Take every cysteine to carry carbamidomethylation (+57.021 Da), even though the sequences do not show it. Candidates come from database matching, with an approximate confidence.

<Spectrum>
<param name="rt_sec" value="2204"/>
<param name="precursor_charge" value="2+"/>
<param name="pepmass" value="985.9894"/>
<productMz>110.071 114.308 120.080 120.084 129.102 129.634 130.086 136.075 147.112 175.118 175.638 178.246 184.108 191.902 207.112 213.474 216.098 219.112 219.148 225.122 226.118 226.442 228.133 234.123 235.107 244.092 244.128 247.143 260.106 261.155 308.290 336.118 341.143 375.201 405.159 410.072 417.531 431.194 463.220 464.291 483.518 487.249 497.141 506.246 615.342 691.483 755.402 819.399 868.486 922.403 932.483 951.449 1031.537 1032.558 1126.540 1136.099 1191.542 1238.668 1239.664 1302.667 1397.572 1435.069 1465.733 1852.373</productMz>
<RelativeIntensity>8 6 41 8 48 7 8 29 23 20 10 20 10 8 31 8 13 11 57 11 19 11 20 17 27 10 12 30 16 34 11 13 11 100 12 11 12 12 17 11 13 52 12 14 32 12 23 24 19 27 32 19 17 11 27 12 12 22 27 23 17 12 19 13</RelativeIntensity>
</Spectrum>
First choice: FVQMYGDVVLGM(+15.99)KPENK - 0.99
Mods: oxidation on M12; Molecular formula: C88H139N21O26S2; Calculated monoisotopic mass: 1969.9642 Da; Precursor error: +0.0 ppm; Cleavages seen: 10 of 16; Neutral mass: 1969.964 Da; Residues the ladder does not order: F1-V2, G6-V9, G11-M12, P14-E15
Assigned peaks: imm. F (120.080), y1-H2O (129.102), y1-NH3 (130.086), imm. Y (136.075), y1 (147.112), EN-CO internal (216.098), a2 (219.148), VQ internal (228.133), EN internal (244.092), y2-NH3 (244.128), b2 (247.143), QM internal (260.106), y2 (261.155), YGD internal (336.118), PEN internal (341.143), b3 (375.201), y4 (487.249), b4 (506.246), y5 (615.342), y7-CH4SO (755.402), y7 (819.399), y8-CH4SO (868.486), b8-H2O (922.403), y8 (932.483), y12-CH4SO (1238.668), y12-CH4SO isotope (1239.664), y12 (1302.667), y13 (1465.733)

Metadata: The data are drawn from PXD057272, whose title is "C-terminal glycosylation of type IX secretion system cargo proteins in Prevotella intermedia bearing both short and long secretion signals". Derived from Prevotella intermedia ATCC 25611 = DSM 20706. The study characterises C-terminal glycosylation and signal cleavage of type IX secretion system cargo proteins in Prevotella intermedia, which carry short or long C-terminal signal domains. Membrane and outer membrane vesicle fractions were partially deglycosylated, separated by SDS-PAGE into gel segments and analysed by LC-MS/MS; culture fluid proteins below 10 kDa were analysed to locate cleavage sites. Conditions of this sample: strain: ATCC 25611; medium: brain-heart infusion and tryptic soy broth with hemin, vitamin K and cysteine; time: 24 h growth. The protein sample was treated with trypsin for digestion. Measured on Orbitrap Fusion Lumos.